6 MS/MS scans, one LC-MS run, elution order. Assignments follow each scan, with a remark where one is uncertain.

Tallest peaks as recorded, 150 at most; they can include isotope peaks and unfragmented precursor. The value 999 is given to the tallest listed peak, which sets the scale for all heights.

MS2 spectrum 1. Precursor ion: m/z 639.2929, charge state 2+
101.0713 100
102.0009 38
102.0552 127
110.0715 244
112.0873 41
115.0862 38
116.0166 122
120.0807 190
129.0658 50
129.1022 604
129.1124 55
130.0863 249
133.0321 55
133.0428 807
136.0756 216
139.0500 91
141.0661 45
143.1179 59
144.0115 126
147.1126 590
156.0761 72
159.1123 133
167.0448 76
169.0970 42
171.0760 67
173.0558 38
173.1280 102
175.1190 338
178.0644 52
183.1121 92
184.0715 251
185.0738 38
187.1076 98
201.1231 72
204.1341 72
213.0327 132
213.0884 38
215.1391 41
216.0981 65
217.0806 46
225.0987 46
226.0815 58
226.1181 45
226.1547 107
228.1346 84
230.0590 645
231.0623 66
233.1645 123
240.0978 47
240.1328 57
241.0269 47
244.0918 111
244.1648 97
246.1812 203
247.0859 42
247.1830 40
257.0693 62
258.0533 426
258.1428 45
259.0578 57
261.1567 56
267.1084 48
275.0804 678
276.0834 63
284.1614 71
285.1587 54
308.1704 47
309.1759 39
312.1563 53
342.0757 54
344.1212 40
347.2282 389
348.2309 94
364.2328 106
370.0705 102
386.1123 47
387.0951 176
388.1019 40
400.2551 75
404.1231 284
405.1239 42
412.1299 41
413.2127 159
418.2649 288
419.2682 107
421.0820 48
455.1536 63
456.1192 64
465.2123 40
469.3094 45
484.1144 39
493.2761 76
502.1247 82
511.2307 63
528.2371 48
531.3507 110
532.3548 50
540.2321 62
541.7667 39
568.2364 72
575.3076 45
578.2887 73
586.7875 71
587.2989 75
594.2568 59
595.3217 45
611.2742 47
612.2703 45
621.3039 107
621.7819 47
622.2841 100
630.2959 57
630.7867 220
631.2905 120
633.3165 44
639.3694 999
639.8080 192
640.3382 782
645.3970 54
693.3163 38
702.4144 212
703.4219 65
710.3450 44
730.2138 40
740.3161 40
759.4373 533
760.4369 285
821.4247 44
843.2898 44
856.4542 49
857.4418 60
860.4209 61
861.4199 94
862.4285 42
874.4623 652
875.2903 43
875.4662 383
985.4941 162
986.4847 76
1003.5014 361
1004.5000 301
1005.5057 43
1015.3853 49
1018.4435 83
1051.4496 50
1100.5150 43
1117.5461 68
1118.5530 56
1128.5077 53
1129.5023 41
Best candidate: C[Carbamidomethyl]NEN[Deamidated]GGNLATVK
Estimated confidence: 0.99
Calculated mass: 1276.5718 Da
Marked peaks: {"147.1126": "y1", "246.1812": "y2", "347.2282": "y3", "418.2649": "y4", "531.3507": "y5", "645.3970": "y6", "702.4144": "y7", "759.4373": "y8", "874.4623": "y9", "1003.5014": "y10", "1117.5461": "y11", "275.0804": "b2", "404.1231": "b3", "129.1022": "y1-H2O", "130.0863": "y1-NH3", "400.2551": "y4-H2O", "856.4542": "y9-H2O", "857.4418": "y9-NH3", "985.4941": "y10-H2O", "986.4847": "y10-NH3", "1100.5150": "y11-NH3", "257.0693": "b2-H2O", "258.0533": "b2-NH3", "386.1123": "b3-H2O", "387.0951": "b3-NH3", "502.1247": "b4-NH3", "730.2138": "b7-NH3", "843.2898": "b8-NH3", "1015.3853": "b10-NH3", "133.0428": "a1", "247.0859": "a2", "173.0558": "internal N[Deamidated]G", "173.1280": "internal TV-CO", "183.1121": "internal TV-H2O", "201.1231": "internal TV", "216.0981": "internal NE-CO", "226.0815": "internal NE-H2O", "228.1346": "internal NL", "244.0918": "internal NE", "344.1212": "internal N[Deamidated]GGN", "102.0552": "E immonium", "247.1830": "y2 13C", "259.0578": "b2-NH3 13C", "276.0834": "b2 13C", "348.2309": "y3 13C", "388.1019": "b3-NH3 13C", "405.1239": "b3 13C", "419.2682": "y4 13C", "532.3548": "y5 13C", "703.4219": "y7 13C", "760.4369": "y8 13C", "875.4662": "y9 13C", "1004.5000": "y10 13C", "1005.5057": "y10 13C2", "1118.5530": "y11 13C"}

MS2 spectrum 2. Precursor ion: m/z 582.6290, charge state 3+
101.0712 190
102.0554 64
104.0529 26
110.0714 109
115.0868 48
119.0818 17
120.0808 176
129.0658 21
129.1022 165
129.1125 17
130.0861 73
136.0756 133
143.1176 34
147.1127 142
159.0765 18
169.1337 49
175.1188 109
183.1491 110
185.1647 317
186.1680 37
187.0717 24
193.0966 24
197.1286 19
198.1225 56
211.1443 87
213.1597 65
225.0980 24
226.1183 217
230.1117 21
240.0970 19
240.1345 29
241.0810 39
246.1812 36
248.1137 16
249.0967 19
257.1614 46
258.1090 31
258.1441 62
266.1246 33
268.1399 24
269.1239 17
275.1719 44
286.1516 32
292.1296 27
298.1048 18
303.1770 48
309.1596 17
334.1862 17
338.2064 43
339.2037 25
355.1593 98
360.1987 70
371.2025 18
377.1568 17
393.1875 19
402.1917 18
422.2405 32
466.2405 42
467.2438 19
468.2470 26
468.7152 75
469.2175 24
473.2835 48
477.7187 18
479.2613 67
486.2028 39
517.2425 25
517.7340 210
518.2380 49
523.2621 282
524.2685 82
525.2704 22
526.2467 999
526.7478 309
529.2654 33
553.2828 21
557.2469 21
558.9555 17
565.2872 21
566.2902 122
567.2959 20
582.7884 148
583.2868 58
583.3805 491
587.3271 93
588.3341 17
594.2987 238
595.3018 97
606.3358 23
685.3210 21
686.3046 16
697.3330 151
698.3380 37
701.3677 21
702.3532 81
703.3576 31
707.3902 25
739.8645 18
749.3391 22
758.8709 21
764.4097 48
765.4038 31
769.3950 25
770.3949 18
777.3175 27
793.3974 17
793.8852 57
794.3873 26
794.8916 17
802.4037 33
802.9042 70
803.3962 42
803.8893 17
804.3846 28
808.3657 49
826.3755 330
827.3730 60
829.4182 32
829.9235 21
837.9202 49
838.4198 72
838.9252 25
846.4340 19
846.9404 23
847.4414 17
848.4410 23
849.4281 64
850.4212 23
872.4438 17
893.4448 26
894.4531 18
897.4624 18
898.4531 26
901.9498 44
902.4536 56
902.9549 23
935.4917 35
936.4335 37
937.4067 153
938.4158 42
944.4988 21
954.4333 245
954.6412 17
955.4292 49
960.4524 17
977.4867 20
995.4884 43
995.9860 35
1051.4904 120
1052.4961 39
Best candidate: VIQHQYQFN[Deamidated]NLGQR
Estimated confidence: 0.85
Not ruled out: VIQHQYQ[Deamidated]FNNLGQR (prob. 0.05)
The fragments leave the site open.
Calculated mass: 1744.8645 Da
Marked peaks, assuming the first: {"175.1188": "y1", "303.1770": "y2", "360.1987": "y3", "473.2835": "y4", "587.3271": "y5", "702.3532": "y6", "849.4281": "y7", "977.4867": "y8", "213.1597": "b2", "606.3358": "b5", "769.3950": "b6", "897.4624": "b7", "286.1516": "y2-NH3", "685.3210": "y6-NH3", "960.4524": "y8-NH3", "185.1647": "a2", "101.0712": "Q immonium", "110.0714": "H immonium", "120.0808": "F immonium", "129.1125": "R immonium", "136.0756": "Y immonium", "186.1680": "a2 13C", "588.3341": "y5 13C", "703.3576": "y6 13C", "770.3949": "b6 13C"}

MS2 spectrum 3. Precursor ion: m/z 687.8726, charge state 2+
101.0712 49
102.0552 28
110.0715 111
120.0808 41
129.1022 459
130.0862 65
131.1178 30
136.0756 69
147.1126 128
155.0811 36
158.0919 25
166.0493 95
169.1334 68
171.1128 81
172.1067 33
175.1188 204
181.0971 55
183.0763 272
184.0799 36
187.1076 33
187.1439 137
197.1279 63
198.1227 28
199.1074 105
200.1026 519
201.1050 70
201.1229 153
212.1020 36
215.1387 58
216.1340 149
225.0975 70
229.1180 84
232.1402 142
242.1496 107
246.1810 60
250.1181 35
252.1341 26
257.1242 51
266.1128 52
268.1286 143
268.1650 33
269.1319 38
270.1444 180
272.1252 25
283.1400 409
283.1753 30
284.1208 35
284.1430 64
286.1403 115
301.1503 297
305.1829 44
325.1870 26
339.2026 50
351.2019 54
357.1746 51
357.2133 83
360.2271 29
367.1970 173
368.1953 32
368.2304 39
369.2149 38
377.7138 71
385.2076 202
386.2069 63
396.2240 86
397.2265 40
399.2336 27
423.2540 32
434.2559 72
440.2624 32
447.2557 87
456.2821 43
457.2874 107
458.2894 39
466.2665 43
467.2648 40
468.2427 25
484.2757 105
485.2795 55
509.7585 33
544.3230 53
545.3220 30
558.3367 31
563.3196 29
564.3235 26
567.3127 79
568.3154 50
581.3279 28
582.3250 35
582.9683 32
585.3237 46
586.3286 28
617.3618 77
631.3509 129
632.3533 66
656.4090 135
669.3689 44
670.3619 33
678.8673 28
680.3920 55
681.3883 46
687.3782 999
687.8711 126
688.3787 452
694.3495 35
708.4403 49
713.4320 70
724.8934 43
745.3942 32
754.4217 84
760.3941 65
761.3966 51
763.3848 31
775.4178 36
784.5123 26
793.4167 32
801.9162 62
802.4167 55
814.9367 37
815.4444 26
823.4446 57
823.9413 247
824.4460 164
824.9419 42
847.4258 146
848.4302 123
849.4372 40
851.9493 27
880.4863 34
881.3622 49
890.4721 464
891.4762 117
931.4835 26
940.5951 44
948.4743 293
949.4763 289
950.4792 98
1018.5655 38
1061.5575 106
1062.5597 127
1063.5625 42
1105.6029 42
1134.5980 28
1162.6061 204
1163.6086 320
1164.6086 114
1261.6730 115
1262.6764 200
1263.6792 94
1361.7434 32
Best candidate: [Formyl]-QLSKPVTFVDGR
Estimated confidence: 0.40
Marked peaks: {"175.1188": "y1", "232.1402": "y2", "694.3495": "y6", "793.4167": "y7", "890.4721": "y8", "1018.5655": "y9", "1105.6029": "y10", "270.1444": "b2", "357.1746": "b3", "582.3250": "b5", "158.0919": "y1-NH3", "252.1341": "b2-H2O", "468.2427": "b4-NH3", "242.1496": "a2", "678.8673": "p-H2O++", "687.8711": "p++", "101.0712": "Q immonium", "120.0808": "F immonium", "891.4762": "y8 13C"}

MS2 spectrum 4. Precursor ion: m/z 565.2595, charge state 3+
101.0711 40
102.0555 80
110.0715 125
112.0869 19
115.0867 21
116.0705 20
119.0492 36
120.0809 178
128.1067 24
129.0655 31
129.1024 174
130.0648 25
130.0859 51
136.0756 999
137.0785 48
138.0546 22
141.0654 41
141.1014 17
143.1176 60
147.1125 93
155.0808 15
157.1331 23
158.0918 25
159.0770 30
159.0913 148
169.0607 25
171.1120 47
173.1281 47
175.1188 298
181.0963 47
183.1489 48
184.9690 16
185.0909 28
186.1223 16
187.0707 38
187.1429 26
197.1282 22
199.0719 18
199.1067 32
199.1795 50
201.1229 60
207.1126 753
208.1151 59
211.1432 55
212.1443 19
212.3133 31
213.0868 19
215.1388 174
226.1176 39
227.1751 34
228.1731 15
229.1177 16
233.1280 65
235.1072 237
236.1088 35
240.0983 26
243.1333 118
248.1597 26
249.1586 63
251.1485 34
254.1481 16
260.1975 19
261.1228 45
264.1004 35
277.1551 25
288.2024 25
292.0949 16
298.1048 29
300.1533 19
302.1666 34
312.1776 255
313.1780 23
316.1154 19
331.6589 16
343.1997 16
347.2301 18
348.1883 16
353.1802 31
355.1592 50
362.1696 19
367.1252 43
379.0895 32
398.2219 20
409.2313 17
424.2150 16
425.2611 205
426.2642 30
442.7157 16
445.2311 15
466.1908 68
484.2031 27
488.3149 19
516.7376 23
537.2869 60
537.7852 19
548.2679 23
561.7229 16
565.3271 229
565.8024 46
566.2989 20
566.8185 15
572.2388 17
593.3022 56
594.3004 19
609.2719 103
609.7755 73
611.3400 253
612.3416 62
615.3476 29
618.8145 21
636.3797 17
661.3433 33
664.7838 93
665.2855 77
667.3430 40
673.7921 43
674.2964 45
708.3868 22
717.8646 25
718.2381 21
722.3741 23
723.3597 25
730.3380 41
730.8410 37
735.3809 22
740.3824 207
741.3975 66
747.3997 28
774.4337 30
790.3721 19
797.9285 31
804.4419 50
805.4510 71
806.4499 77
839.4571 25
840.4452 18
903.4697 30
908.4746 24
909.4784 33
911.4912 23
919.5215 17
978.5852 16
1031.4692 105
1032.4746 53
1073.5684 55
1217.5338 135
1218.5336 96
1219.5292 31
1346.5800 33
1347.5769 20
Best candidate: no reliable match

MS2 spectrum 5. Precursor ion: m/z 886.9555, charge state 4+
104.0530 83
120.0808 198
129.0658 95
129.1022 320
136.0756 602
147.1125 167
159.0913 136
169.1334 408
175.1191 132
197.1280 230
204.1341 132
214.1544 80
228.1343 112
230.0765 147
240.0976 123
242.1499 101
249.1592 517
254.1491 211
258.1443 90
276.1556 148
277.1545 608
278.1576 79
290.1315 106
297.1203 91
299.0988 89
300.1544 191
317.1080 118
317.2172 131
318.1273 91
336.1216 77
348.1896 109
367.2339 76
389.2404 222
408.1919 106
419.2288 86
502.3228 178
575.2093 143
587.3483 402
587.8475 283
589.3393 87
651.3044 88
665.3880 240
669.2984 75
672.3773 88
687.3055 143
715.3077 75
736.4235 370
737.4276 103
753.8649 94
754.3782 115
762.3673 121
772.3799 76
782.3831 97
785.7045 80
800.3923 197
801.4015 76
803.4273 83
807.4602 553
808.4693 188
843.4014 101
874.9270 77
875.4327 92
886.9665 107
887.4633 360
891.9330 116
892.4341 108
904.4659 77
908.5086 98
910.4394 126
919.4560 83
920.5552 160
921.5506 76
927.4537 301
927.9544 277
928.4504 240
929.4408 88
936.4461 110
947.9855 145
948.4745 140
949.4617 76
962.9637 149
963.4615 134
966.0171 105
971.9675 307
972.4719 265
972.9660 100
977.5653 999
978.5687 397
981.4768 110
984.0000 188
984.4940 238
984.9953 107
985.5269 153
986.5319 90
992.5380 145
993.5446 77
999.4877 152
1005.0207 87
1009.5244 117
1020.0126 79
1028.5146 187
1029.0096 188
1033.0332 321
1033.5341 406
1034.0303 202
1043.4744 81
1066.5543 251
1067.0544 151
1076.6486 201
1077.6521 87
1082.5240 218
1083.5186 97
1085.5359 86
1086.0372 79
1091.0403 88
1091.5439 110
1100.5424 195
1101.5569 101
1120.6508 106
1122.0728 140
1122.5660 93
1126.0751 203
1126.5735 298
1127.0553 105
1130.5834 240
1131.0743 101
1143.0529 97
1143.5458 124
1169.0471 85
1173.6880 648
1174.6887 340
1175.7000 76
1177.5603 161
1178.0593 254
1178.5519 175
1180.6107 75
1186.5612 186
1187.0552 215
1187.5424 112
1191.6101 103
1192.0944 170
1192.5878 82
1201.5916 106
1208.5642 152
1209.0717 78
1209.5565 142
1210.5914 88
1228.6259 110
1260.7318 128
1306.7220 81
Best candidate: no reliable match

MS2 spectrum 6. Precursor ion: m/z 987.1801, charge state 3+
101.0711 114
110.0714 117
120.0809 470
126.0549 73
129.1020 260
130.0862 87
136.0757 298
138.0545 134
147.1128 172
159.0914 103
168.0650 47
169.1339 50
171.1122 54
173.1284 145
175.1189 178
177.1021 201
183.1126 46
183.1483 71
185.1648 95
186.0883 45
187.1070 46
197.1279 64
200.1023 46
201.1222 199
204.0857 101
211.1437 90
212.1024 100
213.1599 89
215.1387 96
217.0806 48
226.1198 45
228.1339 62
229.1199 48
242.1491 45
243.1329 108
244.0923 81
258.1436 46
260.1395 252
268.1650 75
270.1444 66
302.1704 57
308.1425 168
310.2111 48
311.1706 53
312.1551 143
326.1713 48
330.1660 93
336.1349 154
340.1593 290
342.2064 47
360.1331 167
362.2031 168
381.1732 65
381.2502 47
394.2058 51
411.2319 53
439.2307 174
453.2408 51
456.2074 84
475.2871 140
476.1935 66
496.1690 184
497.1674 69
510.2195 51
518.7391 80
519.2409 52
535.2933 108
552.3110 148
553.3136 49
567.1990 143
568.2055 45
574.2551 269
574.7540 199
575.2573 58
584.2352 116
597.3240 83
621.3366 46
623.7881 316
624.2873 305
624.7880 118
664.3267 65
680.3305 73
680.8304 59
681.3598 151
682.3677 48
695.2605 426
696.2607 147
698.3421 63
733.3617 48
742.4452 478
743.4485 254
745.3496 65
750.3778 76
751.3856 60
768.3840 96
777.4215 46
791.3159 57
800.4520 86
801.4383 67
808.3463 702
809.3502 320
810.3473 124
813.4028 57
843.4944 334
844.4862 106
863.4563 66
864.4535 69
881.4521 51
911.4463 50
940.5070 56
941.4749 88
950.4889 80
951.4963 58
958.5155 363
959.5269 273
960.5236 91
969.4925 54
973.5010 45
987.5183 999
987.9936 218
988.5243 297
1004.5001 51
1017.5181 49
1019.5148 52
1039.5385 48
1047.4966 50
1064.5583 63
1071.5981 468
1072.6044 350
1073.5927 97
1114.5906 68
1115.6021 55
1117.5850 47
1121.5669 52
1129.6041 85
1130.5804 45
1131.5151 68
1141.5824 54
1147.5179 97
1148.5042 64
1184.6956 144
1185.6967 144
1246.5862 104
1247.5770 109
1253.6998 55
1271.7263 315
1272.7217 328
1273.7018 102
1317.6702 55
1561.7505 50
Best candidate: [Carbamidomethyl]-FMC[Carbamidomethyl]AQLPNQVLESISIIDTPGILSGAK
Estimated confidence: 0.45
Not ruled out: FM[Carbamidomethyl]C[Carbamidomethyl]AQLPNQVLESISIIDTPGILSGAK (prob. 0.25)
The fragments leave the site open.
Marked peaks, assuming the first: {"147.1128": "y1", "362.2031": "y4", "475.2871": "y5", "742.4452": "y8", "843.4944": "y9", "958.5155": "y10", "1071.5981": "y11", "1184.6956": "y12", "1271.7263": "y13", "336.1349": "b2", "496.1690": "b3", "567.1990": "b4", "695.2605": "b5", "808.3463": "b6", "1147.5179": "b9", "1246.5862": "b10", "129.1020": "y1-H2O", "130.0862": "y1-NH3", "201.1222": "y2-NH3", "258.1436": "y3-NH3", "940.5070": "y10-H2O", "941.4749": "y10-NH3", "1253.6998": "y13-H2O", "791.3159": "b6-NH3", "177.1021": "a1", "308.1425": "a2", "171.1122": "internal GI", "183.1483": "internal LP-CO", "185.1648": "internal VL-CO", "200.1023": "internal AQ", "211.1437": "internal LP", "212.1024": "internal PN", "213.1599": "internal VL", "215.1387": "internal LE-CO", "217.0806": "internal ES", "228.1339": "internal QV", "229.1199": "internal ID", "242.1491": "internal QL", "243.1329": "internal LE", "268.1650": "internal PGI", "312.1551": "internal LES-H2O", "330.1660": "internal LES", "340.1593": "internal PNQ", "360.1331": "internal C[Carbamidomethyl]AQ", "381.2502": "internal PGIL", "439.2307": "internal PNQV", "552.3110": "internal PNQVL", "681.3598": "internal PNQVLE", "101.0711": "Q immonium", "120.0809": "F immonium", "497.1674": "b3 13C", "553.3136": "internal PNQVL 13C", "568.2055": "b4 13C", "682.3677": "internal PNQVLE 13C", "696.2607": "b5 13C", "743.4485": "y8 13C", "809.3502": "b6 13C", "810.3473": "b6 13C2", "959.5269": "y10 13C", "960.5236": "y10 13C2", "1072.6044": "y11 13C", "1185.6967": "y12 13C", "1272.7217": "y13 13C"}

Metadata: Species of origin: Mus musculus. Sample details: genotype: wild type; material: lung; extract: integral membrane fraction (carbonate-extracted); time: adult. Peptides were generated by digestion with trypsin.